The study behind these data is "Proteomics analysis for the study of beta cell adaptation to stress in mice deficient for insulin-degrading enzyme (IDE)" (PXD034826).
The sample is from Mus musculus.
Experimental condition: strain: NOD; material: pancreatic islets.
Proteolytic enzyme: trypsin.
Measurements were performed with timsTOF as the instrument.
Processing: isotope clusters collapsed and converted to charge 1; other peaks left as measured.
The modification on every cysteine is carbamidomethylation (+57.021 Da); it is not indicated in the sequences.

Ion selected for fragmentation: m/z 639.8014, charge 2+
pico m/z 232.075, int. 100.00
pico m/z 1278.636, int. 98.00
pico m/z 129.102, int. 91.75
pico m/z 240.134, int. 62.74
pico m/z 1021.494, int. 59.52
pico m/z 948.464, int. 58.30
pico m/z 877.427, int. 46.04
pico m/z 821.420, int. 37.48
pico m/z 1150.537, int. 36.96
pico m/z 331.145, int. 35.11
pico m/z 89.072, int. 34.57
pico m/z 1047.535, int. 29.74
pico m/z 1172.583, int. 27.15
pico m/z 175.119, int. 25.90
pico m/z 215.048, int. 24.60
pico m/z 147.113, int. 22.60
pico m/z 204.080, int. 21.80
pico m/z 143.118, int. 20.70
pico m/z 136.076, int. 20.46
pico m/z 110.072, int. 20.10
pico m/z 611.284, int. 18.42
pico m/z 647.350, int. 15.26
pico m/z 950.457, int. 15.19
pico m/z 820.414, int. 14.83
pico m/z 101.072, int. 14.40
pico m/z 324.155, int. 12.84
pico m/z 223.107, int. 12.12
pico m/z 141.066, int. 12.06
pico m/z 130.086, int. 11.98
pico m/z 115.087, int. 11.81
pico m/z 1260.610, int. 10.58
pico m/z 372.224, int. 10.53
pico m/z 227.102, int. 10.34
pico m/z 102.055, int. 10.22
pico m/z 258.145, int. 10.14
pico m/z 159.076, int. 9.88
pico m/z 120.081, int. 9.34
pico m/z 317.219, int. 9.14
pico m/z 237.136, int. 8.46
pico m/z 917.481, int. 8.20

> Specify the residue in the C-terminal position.
Residue: lysine (K).

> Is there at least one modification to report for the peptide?
Nope.

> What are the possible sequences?
ACVAGTSDAEAVK (confidence 99%)

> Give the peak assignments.
y_1 +K at 147.113; y_3 +AV at 317.219; y_8 at 820.414; y_9 +G at 877.427; y_10 +A at 948.464; y_11 +V at 1047.535; b_2 +AC at 232.075; b_3 +V at 331.145; y_1-18 at 129.102; y_1-17 at 130.086; a_2 at 204.080; immonium E at 102.055

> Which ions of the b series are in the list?
b2 and b3.

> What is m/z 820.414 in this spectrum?
It is y_8 at m/z 820.414: the last 8 residues (TSDAEAVK), charge 1+.

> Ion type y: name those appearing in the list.
y1, y3, y8, y9, y10 and y11.